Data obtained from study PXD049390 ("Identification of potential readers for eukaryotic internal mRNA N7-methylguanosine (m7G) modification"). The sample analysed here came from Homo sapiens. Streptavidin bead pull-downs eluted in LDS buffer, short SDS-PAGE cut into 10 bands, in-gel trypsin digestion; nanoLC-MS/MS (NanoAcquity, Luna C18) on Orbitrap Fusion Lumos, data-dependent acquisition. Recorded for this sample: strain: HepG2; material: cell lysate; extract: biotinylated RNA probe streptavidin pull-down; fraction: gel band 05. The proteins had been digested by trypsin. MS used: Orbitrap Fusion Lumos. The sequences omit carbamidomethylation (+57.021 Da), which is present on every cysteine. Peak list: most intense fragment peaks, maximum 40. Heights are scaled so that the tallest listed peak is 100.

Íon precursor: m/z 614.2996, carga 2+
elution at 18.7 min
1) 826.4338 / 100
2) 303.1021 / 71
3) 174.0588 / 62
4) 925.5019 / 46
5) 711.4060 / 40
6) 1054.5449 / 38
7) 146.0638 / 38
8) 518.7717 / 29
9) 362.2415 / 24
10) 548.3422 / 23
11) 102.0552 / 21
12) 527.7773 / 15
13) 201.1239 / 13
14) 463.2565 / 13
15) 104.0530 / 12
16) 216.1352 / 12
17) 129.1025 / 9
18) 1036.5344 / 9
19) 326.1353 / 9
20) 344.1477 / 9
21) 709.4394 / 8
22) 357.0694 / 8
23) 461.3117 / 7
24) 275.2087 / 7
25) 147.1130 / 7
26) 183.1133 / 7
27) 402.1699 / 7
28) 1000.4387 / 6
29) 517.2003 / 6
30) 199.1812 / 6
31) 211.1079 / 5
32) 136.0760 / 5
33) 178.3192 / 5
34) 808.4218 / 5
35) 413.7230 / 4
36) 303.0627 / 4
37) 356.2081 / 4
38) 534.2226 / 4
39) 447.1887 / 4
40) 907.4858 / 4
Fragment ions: 147.11 = y1 +K; 275.21 = y2 +K; 362.24 = y3 +S; 461.31 = y4 +V; 548.34 = y5 +S; 711.41 = y6 +Y; 356.21 = y6^2; 826.43 = y7 +D; 413.72 = y7^2; 925.50 = y8 +V; 463.26 = y8^2; 1054.54 = y9 +E; 527.78 = y9^2; 174.06 = b1 +[Acetyl]-M; 303.10 = b2 +E; 402.17 = b3 +V; 517.20 = b4 +D; 129.10 = y1-H2O; 808.42 = y7-H2O; 907.49 = y8-H2O; 1036.53 = y9-H2O; 518.77 = y9-H2O^2; 146.06 = a1; 216.14 = internal SK; 326.14 = internal EVD-H2O; 344.15 = internal EVD; 102.06 = Imm-E; 104.05 = Imm-M; 136.08 = Imm-Y
Best candidate: [Acetyl]-MEVDYSVSKK, probability 99%
Calculated mass: 1226.5853 Da
Precursor mass error: -0.5 ppm
Share of listed intensity explained: 90%
Cleavages seen: 9 of 9
Protein: Insulin-like growth factor 2 mRNA-binding protein 2 (IGF2BP2, Q9Y6M1)
Residues: 69-78
Order not shown by the fragments: none